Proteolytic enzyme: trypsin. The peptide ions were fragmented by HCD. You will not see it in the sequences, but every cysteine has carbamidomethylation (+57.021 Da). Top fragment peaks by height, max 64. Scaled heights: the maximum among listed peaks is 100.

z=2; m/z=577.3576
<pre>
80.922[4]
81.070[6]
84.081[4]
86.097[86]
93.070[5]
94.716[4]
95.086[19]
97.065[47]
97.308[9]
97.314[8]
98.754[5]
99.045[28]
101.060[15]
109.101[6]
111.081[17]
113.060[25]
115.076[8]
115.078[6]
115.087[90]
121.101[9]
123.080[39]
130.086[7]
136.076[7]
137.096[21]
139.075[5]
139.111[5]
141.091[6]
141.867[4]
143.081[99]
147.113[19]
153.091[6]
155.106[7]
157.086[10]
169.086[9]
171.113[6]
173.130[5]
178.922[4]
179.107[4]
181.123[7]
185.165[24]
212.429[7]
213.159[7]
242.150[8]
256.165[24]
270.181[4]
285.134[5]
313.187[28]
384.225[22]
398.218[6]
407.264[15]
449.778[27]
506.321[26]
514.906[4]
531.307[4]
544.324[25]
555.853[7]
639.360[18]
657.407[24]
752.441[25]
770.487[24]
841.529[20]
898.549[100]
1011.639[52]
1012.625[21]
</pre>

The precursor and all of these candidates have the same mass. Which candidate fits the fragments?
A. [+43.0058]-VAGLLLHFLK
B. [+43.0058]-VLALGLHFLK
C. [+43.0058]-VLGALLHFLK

C = [+43.0058]-VLGALLHFLK.

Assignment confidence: firm
Explained peaks:
- 898.549: y_8
- 143.081: b_1
- 115.087: a_1
- 86.097: imm L/I
- 1011.639: y_9
- 313.187: b_3
- 449.778: y_8++
- 506.321: y_9++
- 544.324: y_4
- 256.165: b_2
- 770.487: y_6
- 657.407: y_5
- 384.225: b_4
- 841.529: y_7
- 147.113: y_1
- 407.264: y_3
- 242.150: internal-LGA
- 130.086: y_1-NH3
- 398.218: internal-LHF
- 171.113: internal-LG
- 285.134: internal-HF
- 84.081: imm K-NH3